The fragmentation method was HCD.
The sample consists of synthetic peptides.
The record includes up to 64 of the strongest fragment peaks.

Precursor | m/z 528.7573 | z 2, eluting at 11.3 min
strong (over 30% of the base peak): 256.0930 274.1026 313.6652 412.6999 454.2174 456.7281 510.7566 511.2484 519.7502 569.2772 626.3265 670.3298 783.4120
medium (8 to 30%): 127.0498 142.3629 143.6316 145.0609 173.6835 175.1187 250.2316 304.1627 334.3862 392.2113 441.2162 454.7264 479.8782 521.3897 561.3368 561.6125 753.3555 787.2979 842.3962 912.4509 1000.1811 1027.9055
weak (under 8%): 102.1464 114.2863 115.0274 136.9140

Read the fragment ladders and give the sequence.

Precursor m/z = 528.7573, charge = 2+, neutral mass = 1055.500 Da.

The y-ion series, read from the C-terminus, with a start of 19.018 (water plus a proton):
y1 175.1187: +156.1009 = R
y2 304.1627: +129.0440 = E
y3 441.2162: +137.0535 = H
y4 569.2772: +128.0610 = Q
y5 670.3298: +101.0526 = T
y6 783.4120: +113.0822 = L/I
y7 912.4509: +129.0389 = E
Delta (MH+ - last y): 144.06 = maybe G + S; order not shown

b-ion ladder, read starting at the N-terminus, from a single proton (1.007):
b2 145.0609: +144.0536 = maybe G + S; order not shown
b3 274.1026: +129.0417 = E
b? 753.3555: +479.2529 = a gap (residues unknown)
Last b -> MH+ - H2O (whole peptide): 285.14 = maybe E + R, or V + W; order not shown

Reading, N- to C-terminus: <gap 144.0536>ELTQHER (unresolved stretches are given as masses). L = Leu or Ile.

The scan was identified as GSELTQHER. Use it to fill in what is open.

The gap of 144.0536 is GS, calculated 144.053.
Whole peptide: calculated 1055.500 Da, measured 1055.500.

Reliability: 0.99
Marked peaks: y5+ at 670.3298 | precursor-H2O++ at 519.7502 | y6+ at 783.4120 | b3-H2O+ at 256.0930 | y4+ at 569.2772 | y7++ at 456.7281 | b3+ at 274.1026 | y6++ at 392.2113 | y3+ at 441.2162 | y2+ at 304.1627 | y1+ at 175.1187 | y7+ at 912.4509 | b7+ at 753.3555 | b2+ at 145.0609 | b2-H2O+ at 127.0498